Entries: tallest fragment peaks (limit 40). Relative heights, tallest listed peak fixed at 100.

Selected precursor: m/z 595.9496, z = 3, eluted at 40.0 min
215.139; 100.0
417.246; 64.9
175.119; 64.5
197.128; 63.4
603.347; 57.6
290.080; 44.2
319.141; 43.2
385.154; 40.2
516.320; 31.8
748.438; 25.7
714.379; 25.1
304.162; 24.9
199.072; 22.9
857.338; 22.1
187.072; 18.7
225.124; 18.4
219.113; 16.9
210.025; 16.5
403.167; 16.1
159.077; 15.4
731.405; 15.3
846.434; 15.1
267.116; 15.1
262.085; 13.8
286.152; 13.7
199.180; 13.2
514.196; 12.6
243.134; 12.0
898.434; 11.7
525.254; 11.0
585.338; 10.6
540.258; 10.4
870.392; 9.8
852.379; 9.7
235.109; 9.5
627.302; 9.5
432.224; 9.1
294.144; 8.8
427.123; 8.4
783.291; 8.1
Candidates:
#1 EIC(cam)ELTGIDQSVLER + an aluminium ion in place of three protons (+23.958 Da) (site open) (good, 90%)
Protein match: Unconventional myosin-Ib (MYO1B, O43795)
Position in protein: 308-322
Taxon: Homo sapiens
Interpreted peaks:
175.119,y1
304.162,y2
417.246,y3
516.320,y4
603.347,y5
731.405,y6
870.392,y7
243.134,b2
403.167,b3
286.152,y2-18
585.338,y5-18
714.379,y6-17
852.379,y7-18
225.124,b2-18
385.154,b3-18
514.196,b4-18
898.434,b8-18
215.139,a2
159.077,TG internal
262.085,C(cam)E-28 internal
290.080,C(cam)E internal

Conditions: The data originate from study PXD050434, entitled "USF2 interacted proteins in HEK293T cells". The sample derives from Homo sapiens. Digestion was done with trypsin. Fragment spectra were generated by HCD and measured on Orbitrap Exploris 240.